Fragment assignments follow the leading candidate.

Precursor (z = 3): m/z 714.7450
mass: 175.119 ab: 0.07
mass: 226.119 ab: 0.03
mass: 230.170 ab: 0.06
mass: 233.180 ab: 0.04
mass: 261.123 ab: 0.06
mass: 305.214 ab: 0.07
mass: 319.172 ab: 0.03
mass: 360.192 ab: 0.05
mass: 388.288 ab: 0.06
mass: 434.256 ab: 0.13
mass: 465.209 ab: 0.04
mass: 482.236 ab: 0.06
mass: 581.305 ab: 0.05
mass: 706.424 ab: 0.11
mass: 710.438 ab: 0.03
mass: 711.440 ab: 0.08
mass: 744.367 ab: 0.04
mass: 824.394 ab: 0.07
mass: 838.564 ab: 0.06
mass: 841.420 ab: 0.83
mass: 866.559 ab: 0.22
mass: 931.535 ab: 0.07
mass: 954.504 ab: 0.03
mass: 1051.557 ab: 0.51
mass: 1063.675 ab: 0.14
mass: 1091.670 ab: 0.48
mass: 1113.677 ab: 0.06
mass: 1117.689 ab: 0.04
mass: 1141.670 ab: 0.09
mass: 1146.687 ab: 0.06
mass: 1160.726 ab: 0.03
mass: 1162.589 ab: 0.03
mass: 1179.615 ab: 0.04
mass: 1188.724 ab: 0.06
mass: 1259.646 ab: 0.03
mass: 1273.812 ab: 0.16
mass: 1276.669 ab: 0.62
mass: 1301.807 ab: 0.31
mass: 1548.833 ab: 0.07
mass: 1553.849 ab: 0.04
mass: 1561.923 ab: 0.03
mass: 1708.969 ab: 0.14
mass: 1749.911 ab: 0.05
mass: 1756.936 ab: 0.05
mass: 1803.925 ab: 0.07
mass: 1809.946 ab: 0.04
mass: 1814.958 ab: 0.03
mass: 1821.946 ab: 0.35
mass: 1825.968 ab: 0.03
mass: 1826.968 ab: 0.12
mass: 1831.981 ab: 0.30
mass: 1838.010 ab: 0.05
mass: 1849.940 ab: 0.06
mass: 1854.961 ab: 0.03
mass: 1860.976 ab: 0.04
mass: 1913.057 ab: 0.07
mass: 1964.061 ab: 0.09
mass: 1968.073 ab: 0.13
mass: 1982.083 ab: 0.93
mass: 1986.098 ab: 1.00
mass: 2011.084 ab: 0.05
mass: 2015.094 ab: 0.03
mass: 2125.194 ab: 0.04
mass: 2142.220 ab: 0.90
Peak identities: 175.119 y_1, 319.172 y_3, 482.236 y_4, 581.305 y_5, 744.367 y_6, 841.420 y_7, 954.504 y_8, 1051.557 y_9, 1179.615 y_10, 1276.669 y_11, 1708.969 y_12, 434.256 b_1, 866.559 b_2, 1091.670 b_4, 1188.724 b_5, 1301.807 b_6, 1561.923 b_8, 465.209 y_4-NH3, 824.394 y_7-NH3, 1162.589 y_10-NH3, 1259.646 y_11-NH3, 838.564 a_2, 1063.675 a_4, 1160.726 a_5, 1273.812 a_6, 2142.220 p, 226.119 internal-PQ, 261.123 internal-PY, 360.192 internal-PYV, 305.214 tag ion
Shortlist:
#1 (tmtpro)-EK(tmtpro)PQPIPYVYGSR (prob. 0.99)
Chemical formula: C87[13C]14H158N20[15N]4O26
Monoisotopic mass: 2141.2130 Da
Error: +0.1 ppm
Matched intensity: 55%
Bond coverage: 11 of 12
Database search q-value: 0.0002
From protein: Glucose-6-phosphate 1-dehydrogenase (G6pdx, P05370)
Position in protein: 475-487
Taxon: Rattus norvegicus
Measured neutral mass: 2141.213 Da
Order not shown by the fragments: G11-S12

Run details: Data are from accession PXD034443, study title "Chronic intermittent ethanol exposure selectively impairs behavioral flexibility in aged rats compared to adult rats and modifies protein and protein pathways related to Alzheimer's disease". The sample derives from Rattus norvegicus. The enzyme used for digestion was trypsin. Instrument used: Q Exactive HF.